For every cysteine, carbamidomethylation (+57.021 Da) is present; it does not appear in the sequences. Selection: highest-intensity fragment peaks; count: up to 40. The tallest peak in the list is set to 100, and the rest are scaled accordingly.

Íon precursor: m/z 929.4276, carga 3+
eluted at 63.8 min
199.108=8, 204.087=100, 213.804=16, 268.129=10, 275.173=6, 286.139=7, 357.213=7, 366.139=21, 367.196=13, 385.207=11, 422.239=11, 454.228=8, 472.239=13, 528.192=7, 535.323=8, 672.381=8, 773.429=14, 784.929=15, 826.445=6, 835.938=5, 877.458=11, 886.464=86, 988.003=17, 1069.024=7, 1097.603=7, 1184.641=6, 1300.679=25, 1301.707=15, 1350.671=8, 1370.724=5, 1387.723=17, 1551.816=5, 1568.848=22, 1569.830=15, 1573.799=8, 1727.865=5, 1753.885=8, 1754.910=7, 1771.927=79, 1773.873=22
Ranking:
* TPSVSPN(HexNAc2Hex5)ITHLFQK selected as M+1 (confidence 90%)
PTMs: an N-glycan of composition HexNAc2Hex5 on N7
Formula: C117H189N21O56
Theoretical neutral mass: 2784.2587 Da
Explained intensity: 73%
Backbone bonds with an ion: 9 of 13
Organism: Mus musculus
Peaks accounted for: y(2) 275.17; y(3) 422.24; y(4) 535.32; y(5) 672.38; y(6) 773.43; y(9) 1097.60; y(10) 1184.64; b(2) 199.11; b(3) 286.14; b(4) 385.21; b(5) 472.24; b(3)-H2O 268.13; b(4)-H2O 367.20; b(5)-H2O 454.23; a(4) 357.21; HexNAc oxonium 204.09; HexHexNAc oxonium 366.14; Hex2HexNAc oxonium 528.19; Y0(2+) 784.93; Y1(2+) 886.46; Y2(2+) 988.00; Y3(2+) 1069.02; Y0 1568.85; Y1 1771.93

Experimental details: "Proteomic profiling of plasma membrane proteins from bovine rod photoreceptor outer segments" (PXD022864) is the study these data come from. The study's record names Bos taurus and Mus musculus. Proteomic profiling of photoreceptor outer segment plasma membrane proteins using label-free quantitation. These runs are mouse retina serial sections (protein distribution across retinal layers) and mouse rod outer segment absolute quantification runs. The sample: material: retina serial section; section number: 3. Protease: trypsin. Acquired on Q Exactive HF with HCD.